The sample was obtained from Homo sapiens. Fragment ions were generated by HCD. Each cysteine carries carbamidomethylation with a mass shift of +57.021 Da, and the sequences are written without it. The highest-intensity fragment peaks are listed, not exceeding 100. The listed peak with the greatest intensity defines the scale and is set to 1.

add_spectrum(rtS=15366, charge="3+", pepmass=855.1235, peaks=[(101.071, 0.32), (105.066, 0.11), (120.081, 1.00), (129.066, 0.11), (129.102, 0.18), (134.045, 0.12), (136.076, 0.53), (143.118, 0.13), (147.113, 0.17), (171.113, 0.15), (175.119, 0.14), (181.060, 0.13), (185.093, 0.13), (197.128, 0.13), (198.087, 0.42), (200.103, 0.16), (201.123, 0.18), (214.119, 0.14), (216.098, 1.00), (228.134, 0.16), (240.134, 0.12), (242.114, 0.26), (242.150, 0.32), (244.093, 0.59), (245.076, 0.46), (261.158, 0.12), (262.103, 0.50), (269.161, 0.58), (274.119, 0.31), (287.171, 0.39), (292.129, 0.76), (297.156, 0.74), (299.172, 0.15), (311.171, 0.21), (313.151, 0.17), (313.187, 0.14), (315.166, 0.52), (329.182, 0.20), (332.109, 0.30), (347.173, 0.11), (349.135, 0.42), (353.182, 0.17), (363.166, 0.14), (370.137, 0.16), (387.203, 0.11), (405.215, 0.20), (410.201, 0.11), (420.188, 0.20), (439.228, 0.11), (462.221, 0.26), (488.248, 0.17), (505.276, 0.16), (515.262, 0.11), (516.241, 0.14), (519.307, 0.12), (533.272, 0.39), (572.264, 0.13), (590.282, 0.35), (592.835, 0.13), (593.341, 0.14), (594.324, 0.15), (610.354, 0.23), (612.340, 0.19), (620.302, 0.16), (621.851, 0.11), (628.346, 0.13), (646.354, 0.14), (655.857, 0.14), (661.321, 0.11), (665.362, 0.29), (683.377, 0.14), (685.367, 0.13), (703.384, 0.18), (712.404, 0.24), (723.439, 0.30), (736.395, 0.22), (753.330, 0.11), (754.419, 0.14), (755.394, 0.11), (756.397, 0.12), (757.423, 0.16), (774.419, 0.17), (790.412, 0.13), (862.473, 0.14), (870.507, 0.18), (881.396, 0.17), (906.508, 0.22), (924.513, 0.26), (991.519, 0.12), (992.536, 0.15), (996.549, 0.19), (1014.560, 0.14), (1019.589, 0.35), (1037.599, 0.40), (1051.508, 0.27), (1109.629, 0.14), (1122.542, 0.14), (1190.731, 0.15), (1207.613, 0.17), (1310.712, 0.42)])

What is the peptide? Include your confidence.
AGSVPSLAAGLLFGSLAGLGAYQLSQD
Match confidence: 0.99
Lower-ranked matches: none

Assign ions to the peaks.
120.081: immonium F | 216.098: b3 | 292.129: int. YQ | 297.156: b4-H2O | 244.093: y2-H2O | 136.076: immonium Y | 315.166: b4 | 262.103: y2 | 245.076: y2-NH3 | 1310.712: b15-H2O | 349.135: y3 | 198.087: b3-H2O | 1037.599: b12 | 287.171: a4 | 590.282: y5 | 1019.589: b12-H2O | 242.150: int. QL | 101.071: a2 | 332.109: y3-NH3 | 665.362: b8-H2O | 1051.508: y10 | 462.221: y4 | 924.513: b11 | 906.508: b11-H2O | 736.395: b9-H2O | 311.171: int. QLS-H2O | 405.215: int. YQL | 329.182: int. QLS | 420.188: int. GAYQ | 612.340: b7 | 201.123: int. SL | 881.396: y8 | 200.103: int. AAG | 228.134: int. GLG | 171.113: int. GL | 594.324: b7-H2O | 299.172: int. AGLG | 683.377: b8 | 1122.542: y11 | 313.187: int. LAAG | 754.419: b9 | 363.166: int. AYQ | 197.128: int. VP | 572.264: y5-H2O | 143.118: int. GL-CO | 185.093: int. PS | 261.158: int. LF | 134.045: y1 | 129.066: b2

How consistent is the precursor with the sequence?
The calculated value is m/z 855.1183, and the resulting error is +6.1 ppm.